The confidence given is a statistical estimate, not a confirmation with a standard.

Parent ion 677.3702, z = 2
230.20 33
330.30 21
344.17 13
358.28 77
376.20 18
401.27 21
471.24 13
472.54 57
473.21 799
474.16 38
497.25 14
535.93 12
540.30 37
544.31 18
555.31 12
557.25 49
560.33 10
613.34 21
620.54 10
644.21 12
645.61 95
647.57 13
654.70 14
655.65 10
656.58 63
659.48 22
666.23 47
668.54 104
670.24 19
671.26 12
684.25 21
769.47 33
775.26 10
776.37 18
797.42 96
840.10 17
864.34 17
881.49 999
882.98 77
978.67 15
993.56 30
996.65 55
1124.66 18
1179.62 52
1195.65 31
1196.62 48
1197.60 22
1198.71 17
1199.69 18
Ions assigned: 557.25 (y5) | 881.49 (y8 +PNL) | 996.65 (y9 +D) | 358.28 (b1 +[TMT6plex]-Q) | 473.21 (b2 +D) | 684.25 (b4 +PN) | 797.42 (b5 +L) | 993.56 (b7 +PV) | 1179.62 (b9 +GE) | 540.30 (y5-NH3) | 666.23 (b4-H2O) | 330.30 (a1) | 769.47 (a5) | 668.54 (precursor-H2O++) | 474.16 (b2 isotope)
Peptide: [TMT6plex]-QDPNLPVGER - very high
Mods: a TMT 6/10/11-plex tag on the N-terminus | Elemental formula: C55[13C]4H97N16[15N]O19 | Calculated monoisotopic mass: 1352.7251 Da | Error: +0.5 ppm | Matched intensity: 75% | Backbone bonds with an ion: 6 of 9 | From protein: EF-hand domain-containing protein (PAPYR_8418, A0ABQ8UE53) | Protein positions: 682-691 | Protein's organism: Paratrimastix pyriformis | Measured neutral mass: 1352.726 Da | Order taken from the database: P3-N4, P6-V7, G8-E9

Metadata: The sample analysed here came from Paratrimastix pyriformis. The sample: material: cells; tmt channels: differential centrifugation subcellular fractions (LOPIT). Cleaved with trypsin. Fragmentation: CID; instrument: Orbitrap Fusion. Fragment m/z values are accurate only to about 0.5.